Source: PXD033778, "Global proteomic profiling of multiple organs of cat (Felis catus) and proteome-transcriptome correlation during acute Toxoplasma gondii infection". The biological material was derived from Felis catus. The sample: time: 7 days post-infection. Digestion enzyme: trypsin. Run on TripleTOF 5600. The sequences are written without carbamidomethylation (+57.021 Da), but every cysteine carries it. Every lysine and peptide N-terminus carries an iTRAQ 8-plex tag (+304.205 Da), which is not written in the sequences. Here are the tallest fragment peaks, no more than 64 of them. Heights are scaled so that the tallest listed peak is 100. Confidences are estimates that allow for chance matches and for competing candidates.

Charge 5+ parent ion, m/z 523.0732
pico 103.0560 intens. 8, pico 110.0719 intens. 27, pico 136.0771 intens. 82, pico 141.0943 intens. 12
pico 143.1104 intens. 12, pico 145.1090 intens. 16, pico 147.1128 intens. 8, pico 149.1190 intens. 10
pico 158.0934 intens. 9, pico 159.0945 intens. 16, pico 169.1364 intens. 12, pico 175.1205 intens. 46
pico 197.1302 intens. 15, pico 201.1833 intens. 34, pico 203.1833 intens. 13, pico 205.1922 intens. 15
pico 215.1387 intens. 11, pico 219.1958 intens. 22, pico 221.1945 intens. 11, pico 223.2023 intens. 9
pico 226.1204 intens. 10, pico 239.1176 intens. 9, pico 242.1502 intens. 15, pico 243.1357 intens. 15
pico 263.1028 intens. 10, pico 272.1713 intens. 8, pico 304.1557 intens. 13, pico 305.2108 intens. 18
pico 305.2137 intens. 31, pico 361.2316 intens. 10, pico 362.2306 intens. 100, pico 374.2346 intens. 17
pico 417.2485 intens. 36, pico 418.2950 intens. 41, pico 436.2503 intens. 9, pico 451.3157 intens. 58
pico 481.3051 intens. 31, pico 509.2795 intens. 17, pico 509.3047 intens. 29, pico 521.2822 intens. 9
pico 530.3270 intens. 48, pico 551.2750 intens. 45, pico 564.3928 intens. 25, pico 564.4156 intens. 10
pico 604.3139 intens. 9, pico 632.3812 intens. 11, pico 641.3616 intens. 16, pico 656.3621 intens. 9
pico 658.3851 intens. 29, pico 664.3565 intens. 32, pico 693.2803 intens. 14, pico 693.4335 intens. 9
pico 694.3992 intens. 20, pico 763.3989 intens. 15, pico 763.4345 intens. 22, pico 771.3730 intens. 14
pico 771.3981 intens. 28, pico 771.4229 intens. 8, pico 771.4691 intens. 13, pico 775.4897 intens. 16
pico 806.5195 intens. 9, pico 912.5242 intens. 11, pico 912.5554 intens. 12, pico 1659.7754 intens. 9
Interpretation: GFFDPNTHENLTYLQLLER
Reliability: firm
Other possibilities: -
Calculated mass: 2610.3385 Da | Mass error: -3.4 ppm | Intensity explained: 44% | Bonds covered: 10 of 18 | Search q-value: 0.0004 | Neutral mass: 2610.330 Da | Order not shown by the fragments: P5-Y13
Peak assignments:
pico 103.0560 intens. 8 [unassigned], pico 110.0719 intens. 27 [Imm-H], pico 136.0771 intens. 82 [Imm-Y], pico 141.0943 intens. 12 [unassigned]
pico 143.1104 intens. 12 [unassigned], pico 145.1090 intens. 16 [unassigned], pico 147.1128 intens. 8 [unassigned], pico 149.1190 intens. 10 [unassigned]
pico 158.0934 intens. 9 [y1-NH3], pico 159.0945 intens. 16 [unassigned], pico 169.1364 intens. 12 [unassigned], pico 175.1205 intens. 46 [y1]
pico 197.1302 intens. 15 [unassigned], pico 201.1833 intens. 34 [unassigned], pico 203.1833 intens. 13 [unassigned], pico 205.1922 intens. 15 [unassigned]
pico 215.1387 intens. 11 [internal-LT], pico 219.1958 intens. 22 [unassigned], pico 221.1945 intens. 11 [unassigned], pico 223.2023 intens. 9 [unassigned]
pico 226.1204 intens. 10 [unassigned], pico 239.1176 intens. 9 [unassigned], pico 242.1502 intens. 15 [internal-LQ], pico 243.1357 intens. 15 [unassigned]
pico 263.1028 intens. 10 [internal-FD], pico 272.1713 intens. 8 [unassigned], pico 304.1557 intens. 13 [y2], pico 305.2108 intens. 18 [cleaved tag]
pico 305.2137 intens. 31 [unassigned], pico 361.2316 intens. 10 [unassigned], pico 362.2306 intens. 100 [b1], pico 374.2346 intens. 17 [unassigned]
pico 417.2485 intens. 36 [y3], pico 418.2950 intens. 41 [unassigned], pico 436.2503 intens. 9 [unassigned], pico 451.3157 intens. 58 [unassigned]
pico 481.3051 intens. 31 [a2], pico 509.2795 intens. 17 [unassigned], pico 509.3047 intens. 29 [b2], pico 521.2822 intens. 9 [unassigned]
pico 530.3270 intens. 48 [y4], pico 551.2750 intens. 45 [unassigned], pico 564.3928 intens. 25 [unassigned], pico 564.4156 intens. 10 [unassigned]
pico 604.3139 intens. 9 [unassigned], pico 632.3812 intens. 11 [unassigned], pico 641.3616 intens. 16 [y5-NH3], pico 656.3621 intens. 9 [b3]
pico 658.3851 intens. 29 [y5], pico 664.3565 intens. 32 [unassigned], pico 693.2803 intens. 14 [unassigned], pico 693.4335 intens. 9 [unassigned]
pico 694.3992 intens. 20 [unassigned], pico 763.3989 intens. 15 [unassigned], pico 763.4345 intens. 22 [unassigned], pico 771.3730 intens. 14 [unassigned]
pico 771.3981 intens. 28 [b4], pico 771.4229 intens. 8 [unassigned], pico 771.4691 intens. 13 [y6], pico 775.4897 intens. 16 [unassigned]
pico 806.5195 intens. 9 [unassigned], pico 912.5242 intens. 11 [unassigned], pico 912.5554 intens. 12 [unassigned], pico 1659.7754 intens. 9 [b12-H2O]